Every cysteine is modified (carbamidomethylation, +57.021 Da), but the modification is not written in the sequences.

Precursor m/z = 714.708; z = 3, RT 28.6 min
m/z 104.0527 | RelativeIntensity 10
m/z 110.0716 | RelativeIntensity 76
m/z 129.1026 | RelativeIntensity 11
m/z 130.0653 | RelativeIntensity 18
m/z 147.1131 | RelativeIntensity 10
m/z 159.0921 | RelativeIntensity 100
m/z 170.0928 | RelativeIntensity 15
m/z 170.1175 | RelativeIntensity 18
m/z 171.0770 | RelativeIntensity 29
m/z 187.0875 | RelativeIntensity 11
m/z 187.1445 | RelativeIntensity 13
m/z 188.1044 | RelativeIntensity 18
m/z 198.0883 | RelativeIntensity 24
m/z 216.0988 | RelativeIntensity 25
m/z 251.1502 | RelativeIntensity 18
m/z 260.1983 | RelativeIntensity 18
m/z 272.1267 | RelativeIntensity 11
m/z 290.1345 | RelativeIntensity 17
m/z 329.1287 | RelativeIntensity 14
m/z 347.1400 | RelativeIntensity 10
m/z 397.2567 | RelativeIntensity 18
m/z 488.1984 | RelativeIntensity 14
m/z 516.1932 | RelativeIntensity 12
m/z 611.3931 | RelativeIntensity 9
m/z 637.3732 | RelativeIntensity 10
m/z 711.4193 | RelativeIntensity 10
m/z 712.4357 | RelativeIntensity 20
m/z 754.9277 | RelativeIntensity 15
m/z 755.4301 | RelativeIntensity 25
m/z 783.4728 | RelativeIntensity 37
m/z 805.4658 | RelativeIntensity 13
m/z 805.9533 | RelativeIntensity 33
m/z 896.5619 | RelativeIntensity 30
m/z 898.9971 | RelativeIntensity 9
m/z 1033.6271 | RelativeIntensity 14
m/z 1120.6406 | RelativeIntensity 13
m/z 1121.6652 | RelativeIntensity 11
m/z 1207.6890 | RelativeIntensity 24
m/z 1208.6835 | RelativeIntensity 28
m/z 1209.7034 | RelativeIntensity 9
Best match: QSMWTSTISSHLATK(hib)HLK, 0.90
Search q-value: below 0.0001
Protein match: Dihydropteridine reductase (Qdpr, Q8BVI4)
Measured neutral mass: 2141.102 Da
What each peak is:
| m/z | ion |
|---|---|
| 147.1131 | y1 +K |
| 260.1983 | y2 +L |
| 397.2567 | y3 +H |
| 611.3931 | y4 +K(hib) |
| 712.4357 | y5 +T |
| 783.4728 | y6 +A |
| 896.5619 | y7 +L |
| 1033.6271 | y8 +H |
| 1120.6406 | y9 +S |
| 1207.6890 | y10 +S |
| 711.4193 | y12 2+ +TI |
| 754.9277 | y13 2+ +S |
| 216.0988 | b2 +QS |
| 347.1400 | b3 +M |
| 129.1026 | y1-H2O |
| 198.0883 | b2-H2O |
| 329.1287 | b3-H2O |
| 516.1932 | b4-NH3 |
| 188.1044 | a2 |
| 251.1502 | internal-HL |
| 272.1267 | internal-TST-H2O |
| 290.1345 | internal-TST |
| 104.0527 | M immonium |
| 110.0716 | H immonium |
| 159.0921 | W immonium |
| 755.4301 | y13 2+ isotope |
| 1208.6835 | y10 isotope |

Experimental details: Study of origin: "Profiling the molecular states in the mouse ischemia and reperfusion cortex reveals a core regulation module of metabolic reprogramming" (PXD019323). This one is from Mus musculus. The digest was prepared with trypsin. Recorded with HCD fragmentation (instrument: Q Exactive Plus).